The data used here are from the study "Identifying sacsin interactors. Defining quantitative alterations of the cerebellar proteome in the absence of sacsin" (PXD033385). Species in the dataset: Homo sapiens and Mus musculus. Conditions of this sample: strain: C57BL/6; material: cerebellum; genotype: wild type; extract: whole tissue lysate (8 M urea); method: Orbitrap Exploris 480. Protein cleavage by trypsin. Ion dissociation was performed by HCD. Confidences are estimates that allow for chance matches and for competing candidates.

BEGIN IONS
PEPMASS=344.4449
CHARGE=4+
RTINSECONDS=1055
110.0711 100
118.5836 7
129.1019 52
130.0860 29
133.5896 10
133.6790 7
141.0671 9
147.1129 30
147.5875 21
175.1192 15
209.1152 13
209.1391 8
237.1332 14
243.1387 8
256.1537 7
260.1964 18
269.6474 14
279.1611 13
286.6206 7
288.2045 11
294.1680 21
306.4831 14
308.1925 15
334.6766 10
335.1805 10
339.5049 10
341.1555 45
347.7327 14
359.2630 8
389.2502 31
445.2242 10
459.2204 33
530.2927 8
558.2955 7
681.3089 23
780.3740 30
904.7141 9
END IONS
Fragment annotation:
- y1, 147.11
- y2, 260.20
- y3, 359.26
- y6^2, 347.73
- b2, 294.17
- b2^2, 147.59
- b6, 681.31
- b6^2, 341.16
- b7, 780.37
- b8^2, 459.22
- b8^3, 306.48
- b9^3, 339.50
- b10^2, 558.30
- y1-H2O, 129.10
- y1-NH3, 130.09
- internal-VH-CO, 209.14
- internal-VH, 237.13
- immonium H, 110.07
Matches:
1) RHSGQDVHVVLK (0.99)
Modified residues: none
Calculated mass: 1373.7528 Da
Error: -1.7 ppm
Matched intensity: 69%
Protein match: NSFL1 cofactor p47 (Nsfl1c, Q9CZ44)
Taxon: Mus musculus
Precursor neutral mass: 1373.750 Da
Stretches of unproven order: R1-H2, S3-D6